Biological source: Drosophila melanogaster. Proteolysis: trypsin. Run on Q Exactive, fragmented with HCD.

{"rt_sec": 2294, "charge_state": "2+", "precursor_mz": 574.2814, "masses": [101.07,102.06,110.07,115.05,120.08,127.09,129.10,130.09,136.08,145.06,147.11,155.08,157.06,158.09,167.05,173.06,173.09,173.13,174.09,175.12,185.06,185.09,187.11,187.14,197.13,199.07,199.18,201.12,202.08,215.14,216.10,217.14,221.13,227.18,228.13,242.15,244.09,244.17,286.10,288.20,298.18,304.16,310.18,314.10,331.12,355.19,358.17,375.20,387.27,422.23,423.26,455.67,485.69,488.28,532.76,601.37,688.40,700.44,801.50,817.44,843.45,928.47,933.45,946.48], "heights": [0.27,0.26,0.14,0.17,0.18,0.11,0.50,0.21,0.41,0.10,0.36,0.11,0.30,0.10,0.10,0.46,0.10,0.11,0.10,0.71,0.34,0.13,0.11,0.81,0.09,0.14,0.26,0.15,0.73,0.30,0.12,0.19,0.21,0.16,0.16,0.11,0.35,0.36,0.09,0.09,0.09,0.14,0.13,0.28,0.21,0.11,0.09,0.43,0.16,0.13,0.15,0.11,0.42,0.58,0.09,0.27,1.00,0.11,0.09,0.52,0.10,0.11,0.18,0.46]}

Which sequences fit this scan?
SNEESLLAER (99%)

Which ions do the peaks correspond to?
y6 at 688.40 | b2 at 202.08 | y1 at 175.12 | y4 at 488.28 | y7 at 817.44 | y8 at 946.48 | y3 at 375.20 | b2-NH3 at 185.06 | b3-NH3 at 314.10 | y5 at 601.37 | immonium E at 102.06 | b3 at 331.12 | y2 at 304.16 | y8-H2O at 928.47 | y1-NH3 at 158.09 | a2 at 174.09 | y3-NH3 at 358.17

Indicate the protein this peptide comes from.
Transforming acidic coiled-coil protein, isoform K (tacc, A0A0B4JD97), residues 1222 to 1231 (other genes whose proteins hold it: 1).

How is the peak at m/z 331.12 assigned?
The peak at m/z 331.12 comes from b3, that is, the first 3 residues (SNE), charge 1+.